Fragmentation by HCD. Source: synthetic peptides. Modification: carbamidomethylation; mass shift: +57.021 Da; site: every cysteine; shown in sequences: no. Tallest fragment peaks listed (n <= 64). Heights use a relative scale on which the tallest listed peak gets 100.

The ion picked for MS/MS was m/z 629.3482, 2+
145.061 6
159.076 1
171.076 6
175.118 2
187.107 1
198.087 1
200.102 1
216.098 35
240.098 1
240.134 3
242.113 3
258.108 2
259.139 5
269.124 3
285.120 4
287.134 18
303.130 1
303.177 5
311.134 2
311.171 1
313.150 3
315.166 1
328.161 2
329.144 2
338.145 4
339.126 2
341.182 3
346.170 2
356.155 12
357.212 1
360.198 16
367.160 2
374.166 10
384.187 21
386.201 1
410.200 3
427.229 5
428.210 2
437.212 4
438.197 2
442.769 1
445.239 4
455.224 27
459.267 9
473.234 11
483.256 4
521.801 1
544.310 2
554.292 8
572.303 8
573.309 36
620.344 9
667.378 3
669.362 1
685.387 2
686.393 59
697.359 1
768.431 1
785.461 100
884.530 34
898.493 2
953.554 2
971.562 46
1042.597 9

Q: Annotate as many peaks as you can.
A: 175.118 y(1); 303.177 y(3); 360.198 y(4); 459.267 y(5); 573.309 y(6); 686.393 y(7); 785.461 y(8); 884.530 y(9); 442.769 y(9) 2+; 971.562 y(10); 1042.597 y(11); 521.801 y(11) 2+; 145.061 b(2); 216.098 b(3); 287.134 b(4); 374.166 b(5); 473.234 b(6); 572.303 b(7); 685.387 b(8); 898.493 b(10); 669.362 y(7)-NH3; 768.431 y(8)-NH3; 953.554 y(10)-H2O; 198.087 b(3)-H2O; 269.124 b(4)-H2O; 356.155 b(5)-H2O; 455.224 b(6)-H2O; 554.292 b(7)-H2O; 667.378 b(8)-H2O; 259.139 a(4); 346.170 a(5); 445.239 a(6); 544.310 a(7); 620.344 prec-H2O 2+; 159.076 internal-AS; 187.107 internal-SV; 200.102 internal-GAA; 328.161 internal-NVGG; 357.212 internal-ASVV

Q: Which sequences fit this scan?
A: SGAASVVLNVGGAR, 99%